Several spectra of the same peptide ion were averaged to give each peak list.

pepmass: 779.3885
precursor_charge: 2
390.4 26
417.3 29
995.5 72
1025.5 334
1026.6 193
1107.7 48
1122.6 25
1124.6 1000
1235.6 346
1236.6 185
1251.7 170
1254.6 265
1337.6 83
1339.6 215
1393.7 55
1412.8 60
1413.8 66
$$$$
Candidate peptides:
1. [iTRAQ8plex]-EVEDAFETSAR (90%)
From protein: Sorbitol dehydrogenase (SDH, Q9FJ95)
Location: 343-353
Fragment matches:
1025.5,y9
1124.6,y10 +V
995.5,b6
417.3,y4-17
1026.6,y9 isotope

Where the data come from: The sample material stems from Arabidopsis thaliana. Fragmentation | CID. Fragment masses are of low resolution, good to about 0.5 m/z.